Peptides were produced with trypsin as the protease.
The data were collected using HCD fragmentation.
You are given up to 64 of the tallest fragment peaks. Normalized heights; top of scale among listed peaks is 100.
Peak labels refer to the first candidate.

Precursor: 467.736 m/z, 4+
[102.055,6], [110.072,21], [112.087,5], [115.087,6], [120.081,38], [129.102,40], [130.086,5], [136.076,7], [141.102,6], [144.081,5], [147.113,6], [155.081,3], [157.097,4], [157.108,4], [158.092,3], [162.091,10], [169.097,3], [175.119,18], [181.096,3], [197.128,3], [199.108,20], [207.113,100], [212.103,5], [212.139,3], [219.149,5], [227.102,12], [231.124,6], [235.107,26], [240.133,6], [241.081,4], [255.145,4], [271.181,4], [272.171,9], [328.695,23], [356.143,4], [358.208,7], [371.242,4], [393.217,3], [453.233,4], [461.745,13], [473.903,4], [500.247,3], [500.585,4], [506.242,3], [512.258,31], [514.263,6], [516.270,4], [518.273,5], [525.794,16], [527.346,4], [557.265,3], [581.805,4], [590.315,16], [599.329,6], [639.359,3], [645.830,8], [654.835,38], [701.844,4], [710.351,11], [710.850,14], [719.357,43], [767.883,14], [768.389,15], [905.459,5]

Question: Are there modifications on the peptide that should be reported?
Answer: No reportable modification.

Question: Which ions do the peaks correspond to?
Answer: a2 (207.113); y11 2+ (719.357); y10 2+ (654.835); imm(F) (120.081); y12 3+ (512.258); b2 (235.107); y5 2+ (328.695); imm(H) (110.072); int. PE-CO (199.108); y1 (175.119); y8 2+ (525.794); y9 2+ (590.315); y12 2+ isotope (768.389); y11-NH3 2+ (710.850); y12 2+ (767.883); y7 2+ (461.745); int. PE (227.102); y11-H2O 2+ (710.351); y2 (272.171); y10-H2O 2+ (645.830); imm(E) (102.055); int. EERV (514.263); y7-NH3 (905.459); imm(R-NH3) (112.087); y3 (371.242); y2-NH3 (255.145); y9-NH3 2+ (581.805); y7-NH3 2+ (453.233); int. PEE (356.143); y4 (527.346); y1-H2O (157.108); y1-NH3 (158.092); int. VP (197.128); y5-NH3 (639.359); y6 2+ (393.217)

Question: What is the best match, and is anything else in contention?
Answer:
* SFVPEEEKHEERVPR (99%)

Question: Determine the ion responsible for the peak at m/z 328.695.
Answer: At m/z 328.695: y5 2+, corresponding to the last 5 residues (ERVPR), charge 2+.

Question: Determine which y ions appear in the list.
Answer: y1, y2, y3, y4, y5, y6, y7, y8, y9, y10, y11 and y12.

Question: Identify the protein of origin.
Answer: PHD finger protein 14 (PHF14, O94880), residues 835 to 849.

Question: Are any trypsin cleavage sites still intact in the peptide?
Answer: Cleavage did not occur after K8 and R12; the total is 2.